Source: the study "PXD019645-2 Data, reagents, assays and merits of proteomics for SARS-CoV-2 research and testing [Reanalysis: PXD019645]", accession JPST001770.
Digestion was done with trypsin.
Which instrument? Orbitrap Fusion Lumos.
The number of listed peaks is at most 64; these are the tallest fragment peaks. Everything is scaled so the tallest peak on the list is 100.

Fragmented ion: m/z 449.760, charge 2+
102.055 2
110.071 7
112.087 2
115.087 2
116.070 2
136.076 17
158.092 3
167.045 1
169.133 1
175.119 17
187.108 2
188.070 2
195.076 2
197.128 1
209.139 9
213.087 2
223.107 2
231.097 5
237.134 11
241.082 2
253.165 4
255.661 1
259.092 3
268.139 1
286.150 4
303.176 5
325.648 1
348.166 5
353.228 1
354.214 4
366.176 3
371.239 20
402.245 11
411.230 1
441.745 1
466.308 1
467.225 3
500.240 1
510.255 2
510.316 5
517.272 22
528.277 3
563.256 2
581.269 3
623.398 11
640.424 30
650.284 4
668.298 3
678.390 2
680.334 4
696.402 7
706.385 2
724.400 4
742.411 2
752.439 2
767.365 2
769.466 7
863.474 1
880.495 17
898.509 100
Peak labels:
175.12,y1 +R
371.24,y3 +PV
640.42,y5 +LR
769.47,y6 +E
259.09,b2 +EE
528.28,b4 +LR
724.40,b6 +PV
158.09,y1-NH3
353.23,y3-H2O
354.21,y3-NH3
510.32,y4-NH3
255.66,y4-NH3(2+)
623.40,y5-NH3
752.44,y6-NH3
241.08,b2-H2O
706.39,b6-H2O
102.06,a1
231.10,a2
696.40,a6
898.51,p
112.09,imm R-NH3
Candidates, best first:
#1 EELRPVR	highly likely, 90%
PTMs: none
Molecular formula: C38H67N13O12
Calculated mass: 897.5032 Da
Share of listed intensity explained: 58%
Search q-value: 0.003
Precursor neutral mass: 897.505 Da
Apparently also in the isolation window: HVETNSYDVQR, charge 3, m/z 449.88; its peaks: b2 237.13, y2 303.18, b3 366.18, y3 402.25, b4 467.23, y4 517.27, b5 581.27, b6 668.30, y5 680.33, y6 767.37